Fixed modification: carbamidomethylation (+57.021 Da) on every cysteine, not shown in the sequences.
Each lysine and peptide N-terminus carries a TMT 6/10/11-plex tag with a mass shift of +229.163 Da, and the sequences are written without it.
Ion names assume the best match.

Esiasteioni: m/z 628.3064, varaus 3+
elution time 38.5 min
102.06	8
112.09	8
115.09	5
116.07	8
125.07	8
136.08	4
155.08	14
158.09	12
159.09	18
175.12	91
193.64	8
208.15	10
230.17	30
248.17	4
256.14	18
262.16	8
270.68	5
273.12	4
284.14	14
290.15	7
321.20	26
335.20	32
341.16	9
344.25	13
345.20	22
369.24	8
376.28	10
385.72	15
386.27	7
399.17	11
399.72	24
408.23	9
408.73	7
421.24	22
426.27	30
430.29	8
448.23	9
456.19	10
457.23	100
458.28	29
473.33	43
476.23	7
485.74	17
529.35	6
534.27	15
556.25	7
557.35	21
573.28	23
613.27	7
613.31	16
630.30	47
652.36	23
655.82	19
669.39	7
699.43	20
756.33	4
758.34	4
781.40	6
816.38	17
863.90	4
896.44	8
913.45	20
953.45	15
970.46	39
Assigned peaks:
m/z 175.12: y1+ +R
m/z 290.15: y2+ +D
m/z 476.23: y3+ +W
m/z 573.28: y4+ +P
m/z 630.30: y5+ +G
m/z 816.38: y6+ +W
m/z 970.46: y8+ +GP
m/z 386.27: b1+ +R
m/z 193.64: b1++
m/z 270.68: b3++ +GP
m/z 669.39: b4+ +E
m/z 335.20: b4++
m/z 399.72: b5++ +E
m/z 913.45: b6+ +D
m/z 457.23: b6++
m/z 485.74: b7++ +G
m/z 534.27: b8++ +P
m/z 655.82: b10++ +WG
m/z 158.09: y1-NH3+
m/z 273.12: y2-NH3+
m/z 556.25: y4-NH3+
m/z 613.27: y5-NH3+
m/z 426.27: b2-NH3+
m/z 262.16: b3-NH3++
m/z 652.36: b4-NH3+
m/z 781.40: b5-NH3+
m/z 896.44: b6-NH3+
m/z 448.23: b6-H2O++
m/z 953.45: b7-NH3+
m/z 155.08: internal GP
m/z 256.14: internal PW-CO
m/z 284.14: internal PW
m/z 341.16: internal GPW
m/z 399.17: internal PWD
m/z 456.19: internal DGPW
m/z 102.06: imm E
m/z 112.09: imm R-NH3
m/z 159.09: imm W
m/z 230.17: whole tag
Possible peptides: {"RGPEEDGPWGPWDR": 0.99}
Modifications: only the fixed ones
Theoretical neutral mass: 1881.8961 Da
Bond coverage: 12 of 13
From protein: Striated muscle-specific serine/threonine-protein kinase (Speg, Q62407)
Location: 677-690
Taxon: Mus musculus
Observed mass: 1881.897 Da

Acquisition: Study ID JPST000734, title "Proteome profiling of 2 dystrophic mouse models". The sample was obtained from Mus musculus. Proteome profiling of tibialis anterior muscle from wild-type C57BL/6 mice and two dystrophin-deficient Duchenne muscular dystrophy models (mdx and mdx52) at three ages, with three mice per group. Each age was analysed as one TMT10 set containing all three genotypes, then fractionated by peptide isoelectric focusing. Recorded for this sample: strain: C57BL/6 background; material: tibialis anterior muscle; health: mixed: healthy and Duchenne muscular dystrophy models; multiplexed genotypes: wild type, mdx, mdx52 (3 mice each); fraction: IEF fraction 37. Proteins were cut into peptides with trypsin. Precursors were fragmented using HCD; instrument: Q Exactive.